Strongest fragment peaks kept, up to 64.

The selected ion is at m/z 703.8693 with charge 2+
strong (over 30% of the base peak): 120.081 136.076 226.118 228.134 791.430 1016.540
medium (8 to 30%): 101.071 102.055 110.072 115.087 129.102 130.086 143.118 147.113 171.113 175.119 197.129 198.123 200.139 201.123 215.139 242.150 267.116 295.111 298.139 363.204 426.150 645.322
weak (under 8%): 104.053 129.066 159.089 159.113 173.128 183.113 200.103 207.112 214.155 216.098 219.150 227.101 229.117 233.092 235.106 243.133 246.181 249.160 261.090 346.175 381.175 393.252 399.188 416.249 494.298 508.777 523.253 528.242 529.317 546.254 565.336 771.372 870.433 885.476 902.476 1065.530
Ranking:
* GGLYPQPEATFVK, firm, 99%
PTMs: none
Molecular formula: C66H99N15O19
Calculated monoisotopic mass: 1405.7242 Da
Matched intensity: 64%
Bond coverage: 8 of 12
Protein match: FACT complex subunit spt16 (dre4, Q8IRG6)
Protein positions: 590-602
Species: Drosophila melanogaster
Neutral mass: 1405.724 Da
Cleavage: one end was not made by the enzyme
Order not fixed by the main ion series: G1-L3, P5-Q6, P7-E8
Interpreted peaks:
| m/z | ion |
|---|---|
| 101.071 | Imm-Q |
| 102.055 | Imm-E |
| 120.081 | Imm-F |
| 129.102 | y1-18 |
| 130.086 | y1-17 |
| 136.076 | Imm-Y |
| 143.118 | int(GL-28) |
| 147.113 | y1 |
| 171.113 | int(GL) |
| 198.123 | int(PQ-28) |
| 200.139 | a3 |
| 226.118 | int(PQ) |
| 227.101 | int(PE) |
| 228.134 | b3 |
| 246.181 | y2 |
| 298.139 | int(PEA) |
| 393.252 | y3 |
| 399.188 | int(PEAT) |
| 494.298 | y4 |
| 508.777 | y9^2+ |
| 523.253 | int(PQPEA) |
| 546.254 | int(PEATF) |
| 565.336 | y5 |
| 645.322 | int(PEATFV) |
| 791.430 | y7 |
| 1016.540 | y9 |

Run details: The analysed material came from Drosophila melanogaster. Proteins were subjected to digestion with trypsin. Acquisition: HCD on Q Exactive.